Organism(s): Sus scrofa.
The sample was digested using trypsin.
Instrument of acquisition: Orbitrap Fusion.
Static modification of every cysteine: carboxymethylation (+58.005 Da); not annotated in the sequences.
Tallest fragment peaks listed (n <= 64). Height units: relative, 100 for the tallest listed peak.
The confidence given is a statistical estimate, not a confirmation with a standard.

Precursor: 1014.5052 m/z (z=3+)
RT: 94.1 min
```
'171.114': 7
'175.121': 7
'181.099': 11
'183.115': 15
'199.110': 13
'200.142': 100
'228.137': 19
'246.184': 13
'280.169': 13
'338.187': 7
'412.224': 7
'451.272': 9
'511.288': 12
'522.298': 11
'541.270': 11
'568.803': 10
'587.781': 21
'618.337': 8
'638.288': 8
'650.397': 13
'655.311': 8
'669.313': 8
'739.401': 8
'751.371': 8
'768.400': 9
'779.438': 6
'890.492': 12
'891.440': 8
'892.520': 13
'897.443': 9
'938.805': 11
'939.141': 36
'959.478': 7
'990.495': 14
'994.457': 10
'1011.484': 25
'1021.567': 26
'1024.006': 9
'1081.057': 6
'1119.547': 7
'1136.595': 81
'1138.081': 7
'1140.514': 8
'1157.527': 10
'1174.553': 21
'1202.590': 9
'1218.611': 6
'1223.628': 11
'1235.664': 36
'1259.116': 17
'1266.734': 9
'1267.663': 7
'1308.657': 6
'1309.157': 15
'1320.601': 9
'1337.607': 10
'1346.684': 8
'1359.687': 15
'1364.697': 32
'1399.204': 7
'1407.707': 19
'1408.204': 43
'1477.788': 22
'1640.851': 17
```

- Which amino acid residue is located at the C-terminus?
  Lysine, symbol K.

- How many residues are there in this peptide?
  It contains 25 residues.

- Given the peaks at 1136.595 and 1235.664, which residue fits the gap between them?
  Gap 99.069: valine (V), residue mass 99.068.

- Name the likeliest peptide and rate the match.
  NIPTVNENLENYYLEVN(+0.98)ELEKFEVK - 0.99

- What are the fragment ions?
  246.184 y2, 522.298 y4, 650.397 y5, 779.438 y6, 892.520 y7, 1021.567 y8, 511.288 y8++, 1136.595 y9, 568.803 y9++, 1235.664 y10, 618.337 y10++, 1364.697 y11, 1477.788 y12, 739.401 y12++, 1640.851 y13, 959.478 y15++, 1024.006 y16++, 1259.116 y20++, 1308.657 y21++, 1407.707 y23++, 938.805 y23+++, 228.137 b2, 768.400 b7, 1346.684 y11-H2O, 1399.204 y23-NH3++, 751.371 b7-NH3, 200.142 a2, 171.114 int. PT-CO, 181.099 int. PT-H2O, 199.110 int. PT, 412.224 int. PTVN, 541.270 int. PTVNE, 655.311 int. PTVNEN, 939.141 y23+++ M+1, 1309.157 y21++ M+1, 1408.204 y23++ M+1